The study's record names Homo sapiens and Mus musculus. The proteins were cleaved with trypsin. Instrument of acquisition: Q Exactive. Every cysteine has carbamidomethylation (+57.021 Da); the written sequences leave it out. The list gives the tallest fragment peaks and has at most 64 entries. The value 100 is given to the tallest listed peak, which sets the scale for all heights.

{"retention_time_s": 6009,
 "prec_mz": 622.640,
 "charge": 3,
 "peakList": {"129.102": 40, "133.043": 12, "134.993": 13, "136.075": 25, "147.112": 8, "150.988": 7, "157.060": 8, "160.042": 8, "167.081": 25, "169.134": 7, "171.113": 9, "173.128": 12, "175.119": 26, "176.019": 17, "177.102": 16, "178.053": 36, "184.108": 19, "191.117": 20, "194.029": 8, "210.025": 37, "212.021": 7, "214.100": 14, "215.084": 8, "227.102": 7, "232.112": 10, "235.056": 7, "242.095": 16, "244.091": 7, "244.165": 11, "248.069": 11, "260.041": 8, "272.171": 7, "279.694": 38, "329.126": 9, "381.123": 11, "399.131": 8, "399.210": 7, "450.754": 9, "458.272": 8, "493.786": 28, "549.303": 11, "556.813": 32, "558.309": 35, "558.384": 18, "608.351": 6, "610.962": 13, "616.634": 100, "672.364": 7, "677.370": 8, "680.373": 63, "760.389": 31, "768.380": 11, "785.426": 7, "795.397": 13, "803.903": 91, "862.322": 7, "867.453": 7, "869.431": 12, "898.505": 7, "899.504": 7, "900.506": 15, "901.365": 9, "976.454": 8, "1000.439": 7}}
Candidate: QMSCLMEALEDKRVR
Est. probability: 0.99
Other candidates: none
Explained intensity: 50%
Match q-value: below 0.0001
Measured neutral mass: 1864.898 Da
Explained peaks: immonium C(cam) at 133.043 | y1 at 175.119 | a2 at 232.112 | b2-H2O at 242.095 | int(SC) at 248.069 | y4²⁺ at 279.694 | b3-H2O at 329.126 | y7²⁺ at 458.272 | y8²⁺ at 493.786 | y9-H2O²⁺ at 549.303 | y9²⁺ at 558.309 | y4 at 558.384 | precursor-H2O³⁺ at 616.634 | y11²⁺ at 680.373 | y12²⁺ at 760.389 | y6-NH3 at 785.426 | y13-NH3²⁺ at 795.397 | y13²⁺ at 803.903 | b7-H2O at 862.322 | y14²⁺ at 869.431 | y7-NH3 at 898.505 | y7-NH3+i at 899.504